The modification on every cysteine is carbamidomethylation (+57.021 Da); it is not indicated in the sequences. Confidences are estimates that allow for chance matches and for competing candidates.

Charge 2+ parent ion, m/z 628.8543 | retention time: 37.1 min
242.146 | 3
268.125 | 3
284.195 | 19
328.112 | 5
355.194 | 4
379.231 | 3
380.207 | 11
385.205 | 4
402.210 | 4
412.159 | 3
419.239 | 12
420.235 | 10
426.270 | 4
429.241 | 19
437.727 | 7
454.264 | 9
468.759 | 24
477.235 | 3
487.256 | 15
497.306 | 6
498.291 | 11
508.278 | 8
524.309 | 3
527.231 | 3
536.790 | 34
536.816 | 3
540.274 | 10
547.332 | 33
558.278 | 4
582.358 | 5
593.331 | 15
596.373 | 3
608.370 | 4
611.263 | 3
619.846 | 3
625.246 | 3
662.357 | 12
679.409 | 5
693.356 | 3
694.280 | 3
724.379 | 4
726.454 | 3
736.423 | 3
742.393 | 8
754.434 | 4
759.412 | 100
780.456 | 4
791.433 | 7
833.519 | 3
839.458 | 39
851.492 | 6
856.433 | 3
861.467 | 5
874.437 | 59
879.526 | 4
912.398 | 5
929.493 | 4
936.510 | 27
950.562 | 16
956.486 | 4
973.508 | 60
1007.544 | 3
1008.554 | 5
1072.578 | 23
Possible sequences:
1. ALVVDPDKPFR - almost certain, 99%
Chemical formula: C58H93N15O16
Explained intensity: 60%
Bonds covered: 8 of 10
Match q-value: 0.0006
Protein: EH domain-containing protein 2 (EHD2, Q9NZN4)
Residues: 113-123
Species: Homo sapiens
Order not fixed by the main ion series: P9-R11
Matched peaks: 419.239 (y3); 547.332 (y4); 662.357 (y5); 759.412 (y6); 380.207 (y6^2); 874.437 (y7); 437.727 (y7^2); 973.508 (y8); 487.256 (y8^2); 1072.578 (y9); 536.790 (y9^2); 593.331 (y10^2); 284.195 (b3); 498.291 (b5); 402.210 (y3-NH3); 742.393 (y6-NH3); 856.433 (y7-H2O); 956.486 (y8-NH3); 619.846 (precursor-H2O^2); 328.112 (internal DPD)

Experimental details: Source species: Homo sapiens. The sample: material: esophagogastric junction tissue. Proteins were cut into peptides with trypsin. The mass spectrometer used for acquisition was autoflex.